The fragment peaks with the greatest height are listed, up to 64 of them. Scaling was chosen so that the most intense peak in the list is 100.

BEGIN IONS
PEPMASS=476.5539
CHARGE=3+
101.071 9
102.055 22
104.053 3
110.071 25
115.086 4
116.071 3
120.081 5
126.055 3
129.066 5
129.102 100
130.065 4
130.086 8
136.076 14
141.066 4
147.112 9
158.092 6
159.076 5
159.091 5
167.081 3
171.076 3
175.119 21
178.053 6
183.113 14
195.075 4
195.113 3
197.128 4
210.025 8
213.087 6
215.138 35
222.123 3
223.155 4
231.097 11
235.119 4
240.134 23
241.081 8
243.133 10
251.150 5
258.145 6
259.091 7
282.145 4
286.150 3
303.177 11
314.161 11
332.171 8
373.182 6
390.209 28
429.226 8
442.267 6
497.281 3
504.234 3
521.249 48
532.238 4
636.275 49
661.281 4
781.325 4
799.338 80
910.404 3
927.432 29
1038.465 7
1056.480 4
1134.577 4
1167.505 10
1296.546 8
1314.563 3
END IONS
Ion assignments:
175.119 y1 +R
303.177 y3 +GA
390.209 y4 +S
521.249 y5 +M
636.275 y6 +D
799.338 y7 +Y
927.432 y8 +K
1056.480 y9 +E
1314.563 y11 +EE
243.133 b2 +LE
158.092 y1-NH3
286.150 y3-NH3
373.182 y4-NH3
781.325 y7-H2O
910.404 y8-NH3
1167.505 y10-H2O
1296.546 y11-H2O
215.138 a2
101.071 GA-CO internal
129.066 GA internal
231.097 EE-CO internal
240.134 EK-H2O internal
241.081 EE-H2O internal
258.145 EK internal
259.091 EE internal
102.055 immonium E
104.053 immonium M
136.076 immonium Y
Proposed peptide: LEEEKYDMSGAR
Confidence: 99%
Calculated monoisotopic mass: 1426.6398 Da | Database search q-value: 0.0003 | Source protein: Caspase-14 (CASP14, P31944) | Species: Homo sapiens | Termini: one end was not made by the enzyme | Order not fixed by the main ion series: G10-A11

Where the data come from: The biological source of the sample is Homo sapiens. Experimental condition: material: eccrine sweat; clinical group: healthy. Proteolysis: trypsin. Instrument used: Q Exactive Plus. The peak lists were processed by MaxQuant, which moves fragments of known charge to their 1+ m/z.